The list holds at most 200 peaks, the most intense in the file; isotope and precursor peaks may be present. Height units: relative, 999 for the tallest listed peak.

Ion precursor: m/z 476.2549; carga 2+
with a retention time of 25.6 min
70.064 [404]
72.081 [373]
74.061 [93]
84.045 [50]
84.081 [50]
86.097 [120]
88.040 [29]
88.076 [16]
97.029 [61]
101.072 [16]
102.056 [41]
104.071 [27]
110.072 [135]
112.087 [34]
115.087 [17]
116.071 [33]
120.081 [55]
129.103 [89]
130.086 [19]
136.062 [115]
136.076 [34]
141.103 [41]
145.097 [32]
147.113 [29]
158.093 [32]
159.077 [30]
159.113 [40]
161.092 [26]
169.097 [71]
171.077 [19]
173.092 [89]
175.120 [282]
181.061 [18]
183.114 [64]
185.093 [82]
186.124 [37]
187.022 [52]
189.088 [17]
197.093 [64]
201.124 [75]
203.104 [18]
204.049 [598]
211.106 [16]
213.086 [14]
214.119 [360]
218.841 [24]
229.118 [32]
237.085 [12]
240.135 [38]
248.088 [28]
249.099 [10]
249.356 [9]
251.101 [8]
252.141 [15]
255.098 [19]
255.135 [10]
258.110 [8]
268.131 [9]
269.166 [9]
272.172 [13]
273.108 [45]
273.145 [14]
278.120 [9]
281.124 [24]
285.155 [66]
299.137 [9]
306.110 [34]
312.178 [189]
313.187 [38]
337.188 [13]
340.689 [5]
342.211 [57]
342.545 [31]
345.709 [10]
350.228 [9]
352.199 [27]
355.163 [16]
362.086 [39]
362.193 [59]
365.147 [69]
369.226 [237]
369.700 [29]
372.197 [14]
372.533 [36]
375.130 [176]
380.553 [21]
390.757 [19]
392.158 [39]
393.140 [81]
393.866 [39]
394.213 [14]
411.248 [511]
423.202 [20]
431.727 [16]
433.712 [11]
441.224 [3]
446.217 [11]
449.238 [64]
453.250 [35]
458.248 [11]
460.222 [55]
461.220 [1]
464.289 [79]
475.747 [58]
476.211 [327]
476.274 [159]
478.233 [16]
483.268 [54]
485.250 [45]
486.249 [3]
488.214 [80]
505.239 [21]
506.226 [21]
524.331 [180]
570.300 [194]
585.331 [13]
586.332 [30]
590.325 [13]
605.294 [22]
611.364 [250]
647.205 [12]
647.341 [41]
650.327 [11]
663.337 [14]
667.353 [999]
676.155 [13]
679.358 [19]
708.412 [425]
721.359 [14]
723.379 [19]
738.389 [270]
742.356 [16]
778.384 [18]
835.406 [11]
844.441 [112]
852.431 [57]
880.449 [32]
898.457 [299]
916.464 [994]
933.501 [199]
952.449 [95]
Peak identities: 667.353 is y6, 70.064 is immonium P, 72.081 is immonium V, 214.119 is b2, 175.120 is y1, 738.389 is y7, 369.226 is y3, 570.300 is y5, 285.155 is b3, 197.093 is b2-NH3, 852.431 is y8, 483.268 is y4, 186.124 is a2, 112.087 is immonium R-NH3, 158.093 is y1-NH3, 369.700 is y7^2, 352.199 is y3-NH3, 281.124 is int(PSN-H2O), 721.359 is y7-NH3, 272.172 is y2, 650.327 is y6-NH3, 835.406 is y8-NH3, 268.131 is b3-NH3, 299.137 is int(PSN)
Hits:
* VNAPSNPPR (high, 99%)
Mods: none
Elemental formula: C40H66N14O13
Calculated monoisotopic mass: 950.4934 Da
Bond coverage: 8 of 8
Protein's organism: Homo sapiens
Order not shown by the fragments: none

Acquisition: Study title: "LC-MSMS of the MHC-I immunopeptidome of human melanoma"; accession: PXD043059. The biological material was derived from Homo sapiens. Sample conditions: extract: MHC class I immunoprecipitated peptides. Proteolytic digestion was not part of the sample preparation. Acquisition was done on orbitrap.